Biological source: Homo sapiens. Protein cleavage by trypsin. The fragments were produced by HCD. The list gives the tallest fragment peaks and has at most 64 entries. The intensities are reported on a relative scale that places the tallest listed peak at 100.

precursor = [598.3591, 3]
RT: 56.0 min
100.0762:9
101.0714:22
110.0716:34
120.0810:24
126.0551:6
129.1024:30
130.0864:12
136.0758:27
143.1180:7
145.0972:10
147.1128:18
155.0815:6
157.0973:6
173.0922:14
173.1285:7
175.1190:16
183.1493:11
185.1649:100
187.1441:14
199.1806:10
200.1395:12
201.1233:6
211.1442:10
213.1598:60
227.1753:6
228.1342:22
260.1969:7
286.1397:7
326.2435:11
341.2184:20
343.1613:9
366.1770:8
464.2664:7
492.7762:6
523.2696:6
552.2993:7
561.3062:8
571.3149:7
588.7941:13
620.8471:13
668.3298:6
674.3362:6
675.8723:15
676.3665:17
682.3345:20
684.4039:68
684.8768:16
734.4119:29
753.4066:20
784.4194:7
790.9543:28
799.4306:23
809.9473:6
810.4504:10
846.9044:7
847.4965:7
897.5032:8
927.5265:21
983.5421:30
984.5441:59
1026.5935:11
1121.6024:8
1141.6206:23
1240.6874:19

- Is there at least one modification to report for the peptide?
  None to report.

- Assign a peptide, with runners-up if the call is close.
  VLLVQVDVKDPQQALK
Confidence in the match: 0.99

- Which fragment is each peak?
  147.1128 -> y1, 260.1969 -> y2, 684.4039 -> y6, 799.4306 -> y7, 927.5265 -> y8, 464.2664 -> y8++, 1026.5935 -> y9, 1141.6206 -> y10, 571.3149 -> y10++, 1240.6874 -> y11, 620.8471 -> y11++, 684.8768 -> y12++, 734.4119 -> y13++, 790.9543 -> y14++, 847.4965 -> y15++, 213.1598 -> b2, 326.2435 -> b3, 129.1024 -> y1-H2O, 130.0864 -> y1-NH3, 675.8723 -> y12-H2O++, 676.3665 -> y12-NH3++, 185.1649 -> a2, 199.1806 -> int LL-CO, 200.1395 -> int VQ-CO, 227.1753 -> int LL, 228.1342 -> int VQ, 341.2184 -> int LVQ, 343.1613 -> int QVD, 101.0714 -> imm Q

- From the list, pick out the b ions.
  b2 and b3.

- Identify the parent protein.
  DNA excision repair protein ERCC-1 (ERCC1, P07992), residues 168 to 183.

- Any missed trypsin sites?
  1, after K9.

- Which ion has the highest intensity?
  The peak at m/z 185.1649 is assigned to a2, which represents the first 2 residues (VL), charge 1+, minus CO.